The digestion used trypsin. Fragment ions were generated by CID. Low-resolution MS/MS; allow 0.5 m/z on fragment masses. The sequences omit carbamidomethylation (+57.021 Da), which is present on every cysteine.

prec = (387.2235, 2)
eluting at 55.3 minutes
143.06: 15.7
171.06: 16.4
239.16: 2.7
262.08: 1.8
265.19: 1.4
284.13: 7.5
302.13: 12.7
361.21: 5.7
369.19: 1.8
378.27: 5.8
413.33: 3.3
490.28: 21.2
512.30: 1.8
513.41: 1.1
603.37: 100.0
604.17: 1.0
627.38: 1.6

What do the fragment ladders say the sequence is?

The precursor at m/z 387.2235, charge 2+, has a neutral mass of 772.432 Da.

y fragments, read from the C-terminus, starting with one water and one proton (19.018):
y ion 361.21: +342.19 = a gap, perhaps R + W
y ion 490.28: +129.07 = E
y ion 603.37: +113.09 = L/I
Last y ion to MH+: 170.07 = a gap, perhaps A + V, or G + L/I

b ions read from the N-terminal end; the starting point is a proton (1.007):
b2 171.06: +170.05 = a gap, perhaps A + V, or G + L/I
b3 284.13: +113.07 = L/I
b4 413.33: +129.20 = E
b5 512.30: +98.97 = V
b6 627.38: +115.08 = D
Remaining mass between the last b ion and MH+ - H2O: 128.05 = K/Q

Putting the steps together: [170.05 Da]LEVD(K/Q). This is not a full sequence. Leu and Ile weigh the same, so both are written L.

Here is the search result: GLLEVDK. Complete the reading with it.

GL accounts for the 170.05 gap (calc. 170.106).
Whole peptide: calculated 772.433 Da, measured 772.432.

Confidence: 99%
Peak labels: 361.21 y(3), 490.28 y(4), 603.37 y(5), 302.13 y(5)++, 171.06 b(2), 284.13 b(3), 413.33 b(4), 512.30 b(5), 627.38 b(6), 143.06 a(2), 378.27 parent-H2O++